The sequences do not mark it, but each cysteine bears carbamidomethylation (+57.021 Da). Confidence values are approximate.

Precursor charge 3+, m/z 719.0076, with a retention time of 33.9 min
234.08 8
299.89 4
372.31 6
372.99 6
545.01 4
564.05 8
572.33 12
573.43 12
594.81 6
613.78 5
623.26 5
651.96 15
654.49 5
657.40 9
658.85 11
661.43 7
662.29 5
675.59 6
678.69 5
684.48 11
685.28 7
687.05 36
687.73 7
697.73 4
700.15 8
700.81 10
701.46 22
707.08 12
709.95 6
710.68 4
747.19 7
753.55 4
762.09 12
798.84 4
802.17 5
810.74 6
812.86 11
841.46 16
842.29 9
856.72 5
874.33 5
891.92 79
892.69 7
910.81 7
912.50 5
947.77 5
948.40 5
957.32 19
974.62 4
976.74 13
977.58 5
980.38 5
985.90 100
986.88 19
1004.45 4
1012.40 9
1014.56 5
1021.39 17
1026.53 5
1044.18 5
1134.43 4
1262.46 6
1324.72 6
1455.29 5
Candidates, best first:
#1 LAGMTGTAETEAAEFHDIYK, good, 90%
PTMs: none
Formula: C94H143N23O33S
Calculated monoisotopic mass: 2153.9939 Da
Error: +3.3 ppm
Backbone bonds with an ion: 7 of 19
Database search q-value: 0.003
From protein: Protein translocase subunit SecA (secA, B2UPV6)
Location: 560-579
Neutral mass: 2154.001 Da
Order taken from the database: A8-K20
Assignments:
762.09 → y13^2+
812.86 → y14^2+
841.46 → y15^2+
891.92 → y16^2+
957.32 → y17^2+
985.90 → y18^2+
1021.39 → y19^2+
657.40 → y5-18
1004.45 → y8-18
1012.40 → y19-18^2+
651.96 → y18-18^3+ or y18-17^3+

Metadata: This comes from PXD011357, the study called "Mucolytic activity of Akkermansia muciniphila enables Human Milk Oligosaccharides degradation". Source organism: Akkermansia muciniphila ATCC BAA-835. The sample: strain: Muc T (ATCC BAA-835); material: cells; genotype: wild type; medium: basal medium with 0.5% purified mucin; time: 15 h. Proteolytic enzyme: trypsin. Instrument: LTQ Orbitrap; fragmentation: CID. Fragment m/z values are accurate only to about 0.5.